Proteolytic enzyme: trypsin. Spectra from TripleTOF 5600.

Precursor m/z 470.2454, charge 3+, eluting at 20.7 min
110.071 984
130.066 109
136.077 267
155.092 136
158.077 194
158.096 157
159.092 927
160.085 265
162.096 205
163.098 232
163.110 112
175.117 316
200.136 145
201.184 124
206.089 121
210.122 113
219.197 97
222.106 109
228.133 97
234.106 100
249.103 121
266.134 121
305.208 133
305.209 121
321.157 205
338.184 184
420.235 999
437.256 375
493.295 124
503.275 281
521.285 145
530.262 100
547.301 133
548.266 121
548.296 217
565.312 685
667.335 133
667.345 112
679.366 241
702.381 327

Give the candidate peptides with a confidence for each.
[iTRAQ8plex]-DTWHQVYR (99%)

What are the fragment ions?
H immonium at 110.071; Y immonium at 136.077; y1-NH3 at 158.096; W immonium at 159.092; y1 at 175.117; QV internal at 228.133; y2-NH3 at 321.157; y2 at 338.184; b1 at 420.235; y3 at 437.256; a2 at 493.295; b2-H2O at 503.275; b2 at 521.285; y4-H2O at 547.301; y4 at 565.312; a3 at 679.366; y5 at 702.381

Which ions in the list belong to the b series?
b1 and b2.

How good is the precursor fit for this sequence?
Calculation gives m/z 470.2473, hence an error of -4.1 ppm.

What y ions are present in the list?
y1, y2, y3, y4 and y5.